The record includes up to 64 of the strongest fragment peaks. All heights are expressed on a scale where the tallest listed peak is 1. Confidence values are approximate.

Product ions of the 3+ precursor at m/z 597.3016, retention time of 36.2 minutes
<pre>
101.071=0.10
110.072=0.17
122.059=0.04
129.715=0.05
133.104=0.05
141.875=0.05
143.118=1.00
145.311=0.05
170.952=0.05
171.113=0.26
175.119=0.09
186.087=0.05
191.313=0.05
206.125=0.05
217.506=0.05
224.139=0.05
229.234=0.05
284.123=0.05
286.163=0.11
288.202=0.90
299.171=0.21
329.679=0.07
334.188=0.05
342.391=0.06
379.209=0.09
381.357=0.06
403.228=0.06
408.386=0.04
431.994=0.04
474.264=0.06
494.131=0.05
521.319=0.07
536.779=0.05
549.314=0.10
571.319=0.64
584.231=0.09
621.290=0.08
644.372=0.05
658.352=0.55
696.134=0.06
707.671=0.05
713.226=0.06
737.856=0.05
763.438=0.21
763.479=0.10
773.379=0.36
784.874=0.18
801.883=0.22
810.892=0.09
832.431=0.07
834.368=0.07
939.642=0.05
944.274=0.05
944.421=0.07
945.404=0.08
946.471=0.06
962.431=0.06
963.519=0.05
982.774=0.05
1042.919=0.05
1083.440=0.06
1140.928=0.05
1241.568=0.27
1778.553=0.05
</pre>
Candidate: GIQLHPGENADSPADIR 99%
Mods: none | Elemental formula: C75H120N24O27 | Theoretical neutral mass: 1788.8755 Da | Mass error: +4.2 ppm | Matched intensity: 71% | Cleavages seen: 12 of 16 | Measured neutral mass: 1788.883 Da | Order taken from the database: G1-I2, L4-H5, P6-E8
Labelled peaks: y1+ = 175.119; y2+ = 288.202; y3+ = 403.228; y4+ = 474.264; y5+ = 571.319; y5++ = 286.163; y6+ = 658.352; y6++ = 329.679; y7+ = 773.379; y12+ = 1241.568; y12++ = 621.290; b2+ = 171.113; b3+ = 299.171; b5+ = 549.314; b8+ = 832.431; b9+ = 946.471; y14-NH3++ = 737.856; y15-NH3++ = 801.883; a2+ = 143.118; a5+ = 521.319; int. NA = 186.087; int. PGE = 284.123; int. QLH = 379.209; int. PGENAD = 584.231; immonium Q = 101.071; immonium H = 110.072

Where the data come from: The sample under study is from Homo sapiens. Conditions of this sample: strain: U2OS; material: cells; extract: SUMO-modified peptides enriched; method: Q Exactive HF, fractionated; fraction: fraction 2. Frag. method: HCD.